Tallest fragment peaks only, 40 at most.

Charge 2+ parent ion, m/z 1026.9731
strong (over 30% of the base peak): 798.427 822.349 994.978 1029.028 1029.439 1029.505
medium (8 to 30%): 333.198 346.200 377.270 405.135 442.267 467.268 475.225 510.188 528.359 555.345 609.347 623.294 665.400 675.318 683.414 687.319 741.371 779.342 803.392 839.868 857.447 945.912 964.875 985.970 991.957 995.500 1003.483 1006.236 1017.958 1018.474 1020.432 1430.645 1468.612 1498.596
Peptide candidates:
1. KDVVIQDDDVEC[+71.0371]TM[+15.9949]VEK, 90%
Modified residues: propionamide on C12 and oxidation on M14
Calculated monoisotopic mass: 2051.9391 Da
Share of listed intensity explained: 35%
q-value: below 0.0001
Observed mass: 2051.932 Da
Assignments: 1498.60 y_12+; 442.27 b_4+; 555.35 b_5+; 683.41 b_6+; 798.43 b_7+; 1430.65 b_12+; 839.87 b_14++; 779.34 y_6-H2O+; 665.40 b_6-H2O+; 994.98 parent-CH4SO++; 1017.96 parent-H2O++; 1018.47 parent-NH3++

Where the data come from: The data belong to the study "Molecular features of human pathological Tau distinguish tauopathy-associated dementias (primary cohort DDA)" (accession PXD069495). Sampled organism(s): Homo sapiens. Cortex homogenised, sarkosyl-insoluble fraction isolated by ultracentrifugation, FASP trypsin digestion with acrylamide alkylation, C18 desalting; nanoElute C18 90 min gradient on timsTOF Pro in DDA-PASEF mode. Experimental condition: material: cerebral cortex; clinical group: chronic traumatic encephalopathy; extract: sarkosyl-insoluble fraction. Peptides were produced with trypsin as the protease. The instrument in this experiment was timsTOF Pro.